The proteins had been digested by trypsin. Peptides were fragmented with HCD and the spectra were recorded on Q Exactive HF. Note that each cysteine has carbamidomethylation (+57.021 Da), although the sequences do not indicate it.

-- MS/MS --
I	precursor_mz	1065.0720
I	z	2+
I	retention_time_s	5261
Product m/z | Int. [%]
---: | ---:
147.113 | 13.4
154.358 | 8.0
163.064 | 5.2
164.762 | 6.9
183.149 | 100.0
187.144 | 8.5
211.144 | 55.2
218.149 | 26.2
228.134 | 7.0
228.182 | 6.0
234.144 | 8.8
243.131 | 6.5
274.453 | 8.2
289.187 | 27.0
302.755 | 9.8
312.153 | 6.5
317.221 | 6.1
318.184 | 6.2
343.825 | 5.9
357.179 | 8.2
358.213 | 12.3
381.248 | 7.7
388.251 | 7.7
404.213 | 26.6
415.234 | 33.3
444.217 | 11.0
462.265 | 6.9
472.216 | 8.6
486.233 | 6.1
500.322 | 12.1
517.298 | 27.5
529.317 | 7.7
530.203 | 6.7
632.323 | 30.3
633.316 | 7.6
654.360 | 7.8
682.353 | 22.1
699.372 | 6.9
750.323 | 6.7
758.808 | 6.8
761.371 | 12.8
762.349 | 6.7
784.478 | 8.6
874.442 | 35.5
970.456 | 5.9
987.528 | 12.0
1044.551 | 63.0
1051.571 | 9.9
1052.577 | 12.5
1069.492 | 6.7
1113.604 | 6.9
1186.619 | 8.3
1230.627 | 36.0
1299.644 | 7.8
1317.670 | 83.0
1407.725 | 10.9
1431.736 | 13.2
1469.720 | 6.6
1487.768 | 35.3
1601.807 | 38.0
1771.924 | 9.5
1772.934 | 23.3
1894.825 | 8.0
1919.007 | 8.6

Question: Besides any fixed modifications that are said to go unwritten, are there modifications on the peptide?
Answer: The answer is no.

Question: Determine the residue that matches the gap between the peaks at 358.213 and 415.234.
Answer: A difference of 57.021 is observed; it matches glycine (G), residue mass 57.021.

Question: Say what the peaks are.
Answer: 147.113 = y1 | 183.149 = a2 | 211.144 = b2 | 218.149 = y2 | 228.134 = int LN | 243.131 = int LE | 289.187 = y3 | 358.213 = b3 | 404.213 = y4 | 415.234 = b4 | 517.298 = y5 | 632.323 = y6 | 682.353 = b7-NH3 | 699.372 = b7 | 761.371 = y7 | 874.442 = y8 | 987.528 = y9 | 1044.551 = y10 | 1230.627 = y11 | 1299.644 = y12-H2O | 1317.670 = y12 | 1487.768 = y14 | 1601.807 = y15 | 1771.924 = y17 | 1919.007 = y18

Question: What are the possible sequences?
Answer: PIFGLNGLSWGLLEDIDAAK
Match probability: 98%

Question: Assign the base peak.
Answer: The annotation at m/z 183.149 is a2, which stands for the first 2 residues (PI), charge 1+, minus CO.

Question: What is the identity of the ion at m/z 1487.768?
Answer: The identity of the m/z 1487.768 peak is y14: the last 14 residues (GLSWGLLEDIDAAK), charge 1+.

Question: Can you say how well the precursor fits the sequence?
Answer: Calc. m/z 1065.0675, error +4.2 ppm.

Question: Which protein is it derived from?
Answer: IP02589p (CG31873, Q1WW96), residues 221 to 240; it is shared, with other genes numbering 1.